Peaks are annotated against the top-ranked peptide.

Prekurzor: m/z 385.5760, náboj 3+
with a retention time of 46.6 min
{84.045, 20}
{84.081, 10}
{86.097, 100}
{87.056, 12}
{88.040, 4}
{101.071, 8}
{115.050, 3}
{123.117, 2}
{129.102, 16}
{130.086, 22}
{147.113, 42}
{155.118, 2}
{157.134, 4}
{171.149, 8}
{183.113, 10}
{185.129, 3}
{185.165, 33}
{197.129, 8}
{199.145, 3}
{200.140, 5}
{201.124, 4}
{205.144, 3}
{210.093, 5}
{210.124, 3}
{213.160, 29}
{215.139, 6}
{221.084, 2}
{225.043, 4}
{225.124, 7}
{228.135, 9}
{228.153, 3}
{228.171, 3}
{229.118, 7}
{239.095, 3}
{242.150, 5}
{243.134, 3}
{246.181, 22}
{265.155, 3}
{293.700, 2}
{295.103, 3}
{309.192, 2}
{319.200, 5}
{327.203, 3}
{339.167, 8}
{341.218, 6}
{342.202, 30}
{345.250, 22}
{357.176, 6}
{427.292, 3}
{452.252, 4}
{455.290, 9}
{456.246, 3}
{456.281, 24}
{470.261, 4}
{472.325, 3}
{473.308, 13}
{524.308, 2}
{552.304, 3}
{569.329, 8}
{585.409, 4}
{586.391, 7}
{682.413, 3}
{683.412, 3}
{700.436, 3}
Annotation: Imm-L/I 86.097, y1 147.113, a2 185.165, b3 342.202, b2 213.160, y4-NH3 456.281, y3 345.250, y2 246.181, y1-NH3 130.086, Imm-E-H2O 84.045, y1-H2O 129.102, y4 473.308, Imm-N 87.056, Imm-K-NH3 84.081, internal LN 228.135, b4 455.290, Imm-Q 101.071, b5 569.329, internal ELN-H2O 339.167, internal VV-CO 171.149, internal VE 229.118, internal EL-H2O 225.124, y5 586.391, internal ELN 357.176, internal EL-CO 215.139, internal LNL 341.218, internal LQ 242.150, internal LN-CO 200.140, internal VE-CO 201.124, internal ELNL 470.261, y6-NH3 683.412, b6 682.413, internal EL 243.134, y6 700.436, internal VELN 456.246, internal QVV 327.203, internal VV 199.145, y2-H2O 228.171, a4 427.292, b5-NH3 552.304, y5++ 293.700
Peptide matches:
  LVELNLQVVK | almost certain
Calculated mass: 1153.7071 Da | Matched intensity: 86% | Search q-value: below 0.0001 | From protein: Phasin (phaP1, Q0KBV4) | Neutral mass: 1153.706 Da

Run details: The biological material was derived from Cupriavidus necator H16. Sample conditions: strain: H16 (DSM 428); genome: GCA_000009285.2; material: whole cells; setting: chemostat steady state; medium: minimal medium, ammonium limitation (fructose carbon source); dilution rate: 0.20 per hour. The digesting enzyme was trypsin. Acquisition details: instrument Q Exactive HF, fragmentation HCD.